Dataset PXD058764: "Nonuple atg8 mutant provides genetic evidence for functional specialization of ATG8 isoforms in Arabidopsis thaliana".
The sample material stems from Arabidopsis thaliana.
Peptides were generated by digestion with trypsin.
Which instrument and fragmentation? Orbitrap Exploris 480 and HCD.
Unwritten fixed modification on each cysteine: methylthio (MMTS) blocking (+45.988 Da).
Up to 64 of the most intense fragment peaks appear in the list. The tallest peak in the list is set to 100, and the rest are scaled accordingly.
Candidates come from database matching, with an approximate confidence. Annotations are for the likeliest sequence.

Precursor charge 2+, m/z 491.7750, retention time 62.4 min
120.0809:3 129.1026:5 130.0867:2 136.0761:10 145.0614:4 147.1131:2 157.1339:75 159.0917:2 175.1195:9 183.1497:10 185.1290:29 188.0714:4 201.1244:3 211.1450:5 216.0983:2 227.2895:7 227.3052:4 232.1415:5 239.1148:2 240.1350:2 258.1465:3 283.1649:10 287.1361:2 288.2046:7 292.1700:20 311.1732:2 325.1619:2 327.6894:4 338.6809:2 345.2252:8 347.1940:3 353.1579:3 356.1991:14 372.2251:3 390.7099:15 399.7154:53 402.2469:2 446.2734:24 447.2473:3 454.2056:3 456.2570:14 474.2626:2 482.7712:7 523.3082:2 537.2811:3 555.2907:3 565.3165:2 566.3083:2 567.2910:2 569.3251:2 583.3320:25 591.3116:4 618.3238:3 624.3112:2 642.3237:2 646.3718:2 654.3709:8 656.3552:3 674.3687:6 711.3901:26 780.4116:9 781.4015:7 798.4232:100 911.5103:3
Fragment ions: y1 (175.1195), y2 (232.1415), y3 (345.2252), y4 (446.2734), y5 (583.3320), y5^2 (292.1700), y6 (654.3709), y6^2 (327.6894), y7 (711.3901), y7^2 (356.1991), y8 (798.4232), y8^2 (399.7154), y9 (911.5103), y9^2 (456.2570), b2 (185.1290), b6 (537.2811), y5-H2O (565.3165), y5-NH3 (566.3083), y5-H2O^2 (283.1649), y7-H2O^2 (347.1940), y8-H2O (780.4116), y8-NH3 (781.4015), y8-H2O^2 (390.7099), b4-H2O (311.1732), a2 (157.1339), precursor-H2O^2 (482.7712), SG internal (145.0614), LS internal (201.1244), SGA internal (216.0983), HT internal (239.1148), LSG-H2O internal (240.1350), LSG internal (258.1465), SGAH internal (353.1579)
Shortlist: {"ALSGAHTLGR": 0.95}
Chemical formula: C41H71N15O13
Theoretical neutral mass: 981.5356 Da
Matched intensity: 82%
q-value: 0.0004
Specificity: one end was not made by the enzyme